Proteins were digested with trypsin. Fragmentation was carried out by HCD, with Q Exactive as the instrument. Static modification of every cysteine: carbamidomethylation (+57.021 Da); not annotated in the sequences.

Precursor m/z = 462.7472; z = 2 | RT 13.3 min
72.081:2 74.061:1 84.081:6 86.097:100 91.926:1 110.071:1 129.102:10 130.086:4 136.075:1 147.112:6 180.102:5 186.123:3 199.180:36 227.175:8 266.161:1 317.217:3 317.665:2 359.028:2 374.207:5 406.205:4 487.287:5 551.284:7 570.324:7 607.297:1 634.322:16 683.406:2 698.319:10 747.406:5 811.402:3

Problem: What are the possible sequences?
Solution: LLM[Oxidation]SM[Oxidation]GLK
Assignment confidence: 0.99

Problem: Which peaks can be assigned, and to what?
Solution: 84.081: imm K-NH3 | 86.097: imm L/I | 129.102: y1-H2O | 130.086: y1-NH3 | 147.112: y1 | 199.180: a2 | 227.175: b2 | 317.217: y3 | 374.207: b3 | 406.205: y7 2+ | 487.287: y5-CH4SO | 551.284: y5 | 634.322: y6-CH4SO | 698.319: y6 | 747.406: y7-CH4SO | 811.402: y7

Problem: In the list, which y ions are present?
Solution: y1, y3, y5, y6 and y7.

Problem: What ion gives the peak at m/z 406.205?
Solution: m/z: 406.205 | Ion: y7 2+ | Description: the last 7 residues (LMSMGLK), charge 2+

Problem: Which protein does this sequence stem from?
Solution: Malic protein NAD-binding protein (Cthe_0344, A3DCA3, Acetivibrio thermocellus), residues 202 to 209.